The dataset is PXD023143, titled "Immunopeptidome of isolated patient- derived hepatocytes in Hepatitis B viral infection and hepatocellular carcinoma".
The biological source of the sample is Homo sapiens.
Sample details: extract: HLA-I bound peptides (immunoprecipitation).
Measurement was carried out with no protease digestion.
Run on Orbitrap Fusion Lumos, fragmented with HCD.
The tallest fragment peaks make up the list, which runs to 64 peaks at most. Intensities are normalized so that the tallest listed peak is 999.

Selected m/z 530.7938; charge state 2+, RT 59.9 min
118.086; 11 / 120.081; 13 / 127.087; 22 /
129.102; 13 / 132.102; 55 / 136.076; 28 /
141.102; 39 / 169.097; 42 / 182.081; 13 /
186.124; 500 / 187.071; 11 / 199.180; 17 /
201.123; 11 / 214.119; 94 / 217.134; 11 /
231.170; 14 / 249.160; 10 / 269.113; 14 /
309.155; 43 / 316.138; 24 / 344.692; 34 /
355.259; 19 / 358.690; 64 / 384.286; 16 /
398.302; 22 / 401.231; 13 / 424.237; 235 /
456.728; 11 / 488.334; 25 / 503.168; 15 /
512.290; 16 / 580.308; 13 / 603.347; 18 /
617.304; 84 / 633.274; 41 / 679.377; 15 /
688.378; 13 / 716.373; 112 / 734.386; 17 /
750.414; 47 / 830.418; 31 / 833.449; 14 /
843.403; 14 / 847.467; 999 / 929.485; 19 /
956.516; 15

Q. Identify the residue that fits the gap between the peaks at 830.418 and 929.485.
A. Spacing 99.067 -> valine (V), residue mass 99.068.

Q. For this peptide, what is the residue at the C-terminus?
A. Leucine or isoleucine, symbol L/I.

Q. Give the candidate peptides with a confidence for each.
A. NVPFRSEVL, confident

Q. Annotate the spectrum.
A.
m/z 120.081: imm F
m/z 132.102: y1
m/z 186.124: a2
m/z 214.119: b2
m/z 231.170: y2
m/z 401.231: internal PFR
m/z 424.237: y7^2
m/z 456.728: b8-NH3^2
m/z 603.347: y5
m/z 617.304: internal PFRSE
m/z 716.373: internal PFRSEV
m/z 750.414: y6
m/z 830.418: b7
m/z 847.467: y7
m/z 929.485: b8

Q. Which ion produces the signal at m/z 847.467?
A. The peak at m/z 847.467 is y7: the last 7 residues (PFRSEVL), charge 1+.

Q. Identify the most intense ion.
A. The annotation at m/z 847.467 is y7, which stands for the last 7 residues (PFRSEVL), charge 1+.

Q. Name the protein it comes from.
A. Lymphocyte cytosolic protein 2 (LCP2, Q13094), residues 5 to 13.